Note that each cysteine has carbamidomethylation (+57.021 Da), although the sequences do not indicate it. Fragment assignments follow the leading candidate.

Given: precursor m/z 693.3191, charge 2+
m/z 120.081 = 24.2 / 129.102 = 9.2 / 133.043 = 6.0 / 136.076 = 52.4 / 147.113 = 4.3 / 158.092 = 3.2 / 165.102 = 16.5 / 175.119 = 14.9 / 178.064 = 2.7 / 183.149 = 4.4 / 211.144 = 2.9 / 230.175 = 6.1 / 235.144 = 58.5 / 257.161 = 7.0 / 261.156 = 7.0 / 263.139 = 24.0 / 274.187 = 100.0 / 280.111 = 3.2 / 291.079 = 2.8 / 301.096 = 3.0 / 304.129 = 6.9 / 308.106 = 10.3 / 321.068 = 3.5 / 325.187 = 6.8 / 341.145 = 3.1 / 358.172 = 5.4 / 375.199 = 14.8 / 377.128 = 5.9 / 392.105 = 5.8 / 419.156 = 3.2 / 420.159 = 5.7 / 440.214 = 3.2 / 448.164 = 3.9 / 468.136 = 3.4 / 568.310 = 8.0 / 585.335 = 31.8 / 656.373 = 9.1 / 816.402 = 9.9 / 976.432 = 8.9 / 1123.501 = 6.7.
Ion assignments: {"147.113": "y1 +K", "261.156": "y2 +N", "375.199": "y3 +N", "585.335": "y5 +PI", "656.373": "y6 +A", "816.402": "y7 +C", "976.432": "y8 +C", "1123.501": "y9 +F", "263.139": "b2 +YV", "129.102": "y1-H2O", "358.172": "y3-NH3", "568.310": "y5-NH3", "235.144": "a2", "183.149": "int PI-CO", "211.144": "int PI", "280.111": "int FC-CO", "308.106": "int FC", "321.068": "int CC", "325.187": "int PIN", "392.105": "int CCA", "468.136": "int FCC", "120.081": "imm(F)", "133.043": "imm(C(cam))", "136.076": "imm(Y)"}
Putative IDs:
- YVFCCAPINNK | high
Modifications: only the fixed ones | Formula: C61H92N16O17S2 | Monoisotopic mass: 1384.6268 Da | Explained intensity: 63% | Bonds covered: 8 of 10 | Order not shown by the fragments: Y1-V2, P7-I8

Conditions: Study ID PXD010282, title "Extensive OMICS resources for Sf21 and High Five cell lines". The study's record names Spodoptera frugiperda and Trichoplusia ni. Recorded for this sample: strain: Sf21; material: cells; extract: tryptic peptides, high pH reversed-phase prefractionated; method: MaxQuant Andromeda peak list, HCD FTMS. Enzyme: trypsin. Processing: isotope clusters collapsed and converted to charge 1; other peaks left as measured.